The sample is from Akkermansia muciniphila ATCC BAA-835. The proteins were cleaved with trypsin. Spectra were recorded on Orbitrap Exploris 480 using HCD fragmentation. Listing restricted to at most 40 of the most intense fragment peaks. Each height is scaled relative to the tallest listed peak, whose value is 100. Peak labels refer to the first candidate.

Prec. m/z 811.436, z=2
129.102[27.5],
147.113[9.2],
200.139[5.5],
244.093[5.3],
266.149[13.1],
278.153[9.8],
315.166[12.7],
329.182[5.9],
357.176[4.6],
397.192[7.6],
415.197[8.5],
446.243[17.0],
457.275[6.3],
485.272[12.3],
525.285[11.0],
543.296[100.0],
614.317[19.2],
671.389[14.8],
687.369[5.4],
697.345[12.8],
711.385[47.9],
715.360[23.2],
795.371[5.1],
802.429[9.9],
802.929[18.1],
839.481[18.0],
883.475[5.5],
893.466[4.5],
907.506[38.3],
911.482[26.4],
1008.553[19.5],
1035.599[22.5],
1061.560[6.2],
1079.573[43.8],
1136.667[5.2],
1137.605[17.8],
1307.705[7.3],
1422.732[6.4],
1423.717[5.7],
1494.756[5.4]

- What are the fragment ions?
  147.113  y1+ +K
278.153  y2+ +M
446.243  y4+ +PA
543.296  y5+ +P
711.385  y7+ +PA
907.506  y9+ +PV
1137.605  y11+ +ET
1307.705  y13+ +GL
1422.732  y14+ +D
200.139  b2+ +KA
315.166  b3+ +D
485.272  b5+ +GL
614.317  b6+ +E
715.360  b7+ +T
911.482  b9+ +PV
1079.573  b11+ +PA
129.102  y1-H2O+
697.345  b7-H2O+
893.466  b9-H2O+
1061.560  b11-H2O+
457.275  a5+
687.369  a7+
802.429  p-H2O++
244.093  int ADG
266.149  int PAP
357.176  int ADGL
397.192  int PPAM
802.929  p-H2O++ isotope

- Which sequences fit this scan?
  1. KADGLETPVPAPPAMK, probability 0.99

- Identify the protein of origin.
  Uncharacterized protein (Amuc_1656, B2UM31), residues 181 to 196.